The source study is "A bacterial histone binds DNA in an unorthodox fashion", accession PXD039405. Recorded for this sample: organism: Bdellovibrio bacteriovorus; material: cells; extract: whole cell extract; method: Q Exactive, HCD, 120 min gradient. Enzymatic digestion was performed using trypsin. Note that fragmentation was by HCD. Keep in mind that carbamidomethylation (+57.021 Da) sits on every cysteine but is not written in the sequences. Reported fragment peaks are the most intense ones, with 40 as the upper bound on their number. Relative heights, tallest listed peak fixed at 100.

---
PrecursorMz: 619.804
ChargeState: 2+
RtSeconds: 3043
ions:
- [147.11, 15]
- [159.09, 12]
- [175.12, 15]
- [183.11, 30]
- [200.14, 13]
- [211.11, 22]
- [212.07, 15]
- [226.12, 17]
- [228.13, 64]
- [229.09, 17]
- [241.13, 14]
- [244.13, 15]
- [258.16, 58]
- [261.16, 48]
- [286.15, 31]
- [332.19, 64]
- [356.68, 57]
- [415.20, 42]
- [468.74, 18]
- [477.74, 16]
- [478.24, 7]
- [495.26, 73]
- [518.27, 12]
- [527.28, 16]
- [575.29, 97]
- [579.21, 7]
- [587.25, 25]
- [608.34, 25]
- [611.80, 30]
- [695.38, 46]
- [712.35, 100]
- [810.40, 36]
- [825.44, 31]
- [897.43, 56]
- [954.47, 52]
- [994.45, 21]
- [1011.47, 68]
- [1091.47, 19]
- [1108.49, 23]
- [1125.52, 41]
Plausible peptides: {"INNSDSLYANK": "99%"}
Modified residues: none | Formula: C52H83N15O20 | Calculated mass: 1237.5939 Da | Backbone bonds with an ion: 10 of 10 | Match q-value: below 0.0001 | Protein match: fructose-bisphosphate aldolase (B9G79_07520, A0A1Z3N7L0) | Protein positions: 103-113 | Species: Bdellovibrio bacteriovorus | Neutral mass: 1237.593 Da | Residues the ladder does not order: none
Ions assigned: 147.11 = y1, 200.14 = a2, 211.11 = b2-NH3, 228.13 = b2, 229.09 = int NN, 244.13 = y2-NH3, 261.16 = y2, 332.19 = y3, 495.26 = y4, 608.34 = y5, 695.38 = y6, 810.40 = y7, 897.43 = y8, 994.45 = y9-NH3, 1011.47 = y9, 1108.49 = y10-NH3, 1125.52 = y10